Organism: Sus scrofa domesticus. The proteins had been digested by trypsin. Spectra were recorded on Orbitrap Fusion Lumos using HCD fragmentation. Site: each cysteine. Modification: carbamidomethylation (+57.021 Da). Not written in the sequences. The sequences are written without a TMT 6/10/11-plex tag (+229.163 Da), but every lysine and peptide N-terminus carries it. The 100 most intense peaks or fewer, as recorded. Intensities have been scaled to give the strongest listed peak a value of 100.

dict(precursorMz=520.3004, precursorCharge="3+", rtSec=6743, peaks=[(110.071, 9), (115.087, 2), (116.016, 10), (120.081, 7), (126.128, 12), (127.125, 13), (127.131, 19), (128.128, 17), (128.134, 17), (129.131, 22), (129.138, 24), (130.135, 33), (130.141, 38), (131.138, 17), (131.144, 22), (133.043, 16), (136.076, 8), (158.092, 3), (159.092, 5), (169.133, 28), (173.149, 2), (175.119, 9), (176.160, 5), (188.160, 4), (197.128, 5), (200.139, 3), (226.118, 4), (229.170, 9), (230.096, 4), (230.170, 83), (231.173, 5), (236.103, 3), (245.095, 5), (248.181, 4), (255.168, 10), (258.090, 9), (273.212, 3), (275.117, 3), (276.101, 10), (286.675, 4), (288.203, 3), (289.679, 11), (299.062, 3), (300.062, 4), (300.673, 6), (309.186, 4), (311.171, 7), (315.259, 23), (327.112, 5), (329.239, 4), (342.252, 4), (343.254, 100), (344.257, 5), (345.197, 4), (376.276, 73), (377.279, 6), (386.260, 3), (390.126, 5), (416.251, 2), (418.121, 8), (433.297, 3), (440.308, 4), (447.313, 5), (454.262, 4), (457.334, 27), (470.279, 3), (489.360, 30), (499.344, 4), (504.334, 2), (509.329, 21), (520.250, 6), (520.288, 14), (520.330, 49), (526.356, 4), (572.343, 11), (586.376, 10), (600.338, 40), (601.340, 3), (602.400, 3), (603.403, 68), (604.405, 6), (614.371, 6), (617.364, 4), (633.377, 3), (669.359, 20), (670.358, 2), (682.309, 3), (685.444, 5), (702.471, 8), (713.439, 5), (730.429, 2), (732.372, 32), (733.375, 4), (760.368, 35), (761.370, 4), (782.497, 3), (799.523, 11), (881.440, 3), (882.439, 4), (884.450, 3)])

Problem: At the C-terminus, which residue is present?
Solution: The residue is lysine (K).

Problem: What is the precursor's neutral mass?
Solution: 1557.879 Da, from (m/z − 1.00728) × 3.

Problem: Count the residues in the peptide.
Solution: Length: 9 residues.

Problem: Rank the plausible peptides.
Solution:
1. IPCCPVNLK, probability 0.99

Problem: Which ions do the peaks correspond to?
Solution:
ion	m/z
reporter	126.128
reporter	127.125
reporter	127.131
reporter	128.128
reporter	128.134
reporter	129.131
reporter	129.138
reporter	130.135
reporter	130.141
reporter	131.138
reporter	131.144
immonium C(cam)	133.043
internal PV-CO	169.133
internal PV	197.128
internal PC-CO	230.096
intact tag	230.170
intact tag 13C	231.173
internal PC	258.090
internal PVN	311.171
a1	315.259
b1	343.254
b1 13C	344.257
y1	376.276
y1 13C	377.279
internal PCC	418.121
b2	440.308
y2	489.360
a3	572.343
y3-NH3	586.376
b3	600.338
b3 13C	601.340
y3	603.403
y3 13C	604.405
y4-NH3	685.444
y4	702.471
a4	732.372
a4 13C	733.375
b4	760.368
b4 13C	761.370
y5-NH3	782.497
y5	799.523

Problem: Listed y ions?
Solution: y1, y2, y3, y4 and y5.

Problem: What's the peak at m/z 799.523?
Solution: The peak at m/z 799.523 is y5: the last 5 residues (PVNLK), charge 1+.

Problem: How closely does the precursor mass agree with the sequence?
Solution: m/z calculated: 520.2998. Resulting error: +1.1 ppm.

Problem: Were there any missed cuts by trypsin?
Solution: Missed sites: 0.